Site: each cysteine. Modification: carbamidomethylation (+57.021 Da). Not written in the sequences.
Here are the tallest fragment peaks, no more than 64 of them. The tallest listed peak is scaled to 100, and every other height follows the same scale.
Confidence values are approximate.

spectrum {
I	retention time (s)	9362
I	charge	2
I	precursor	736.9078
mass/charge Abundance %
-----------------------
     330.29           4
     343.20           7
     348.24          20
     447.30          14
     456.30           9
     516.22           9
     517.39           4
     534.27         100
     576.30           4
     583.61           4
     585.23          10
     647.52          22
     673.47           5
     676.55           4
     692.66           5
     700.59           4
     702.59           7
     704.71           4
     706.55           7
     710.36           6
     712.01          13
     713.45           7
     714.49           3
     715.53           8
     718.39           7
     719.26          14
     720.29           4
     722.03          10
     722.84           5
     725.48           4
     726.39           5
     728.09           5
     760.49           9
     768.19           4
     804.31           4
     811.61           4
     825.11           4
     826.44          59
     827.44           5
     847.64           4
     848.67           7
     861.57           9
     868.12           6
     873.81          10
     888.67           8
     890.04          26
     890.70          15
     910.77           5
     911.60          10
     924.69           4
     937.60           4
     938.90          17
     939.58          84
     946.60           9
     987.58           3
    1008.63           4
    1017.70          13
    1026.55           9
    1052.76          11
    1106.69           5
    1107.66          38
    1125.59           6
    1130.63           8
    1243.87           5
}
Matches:
  (carb)-WLIEQILSVNSK (0.90)
Chemical formula: C67H109N17O20
Precursor mass error: -1.7 ppm
Share of listed intensity explained: 63%
Backbone bonds with an ion: 9 of 11
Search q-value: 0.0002
From protein: Protein phosphatase PrpC (prpC, O34779)
Stretches of unproven order: N10-K12
Fragment annotation: 348.24 y3, 447.30 y4, 534.27 y5, 647.52 y6, 760.49 y7, 888.67 y8, 1017.70 y9, 1130.63 y10, 1243.87 y11, 343.20 b2, 456.30 b3, 585.23 b4, 713.45 b5, 826.44 b6, 939.58 b7, 1026.55 b8, 1125.59 b9, 330.29 y3-H2O, 516.22 y5-H2O, 1008.63 b8-H2O, 1107.66 b9-H2O, 911.60 a7, 728.09 prec-H2O²⁺, 714.49 b5 isotope, 827.44 b6 isotope

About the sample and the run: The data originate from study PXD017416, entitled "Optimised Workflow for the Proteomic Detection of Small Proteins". Sample: Bacillus subtilis subsp. subtilis str. 168. Sample details: strain: 168 trp+; material: cells; extract: Lys-C digest; method: LTQ Orbitrap Elite, CID. Fragmentation technique: CID. The fragment scans are low resolution (about ±0.5 m/z).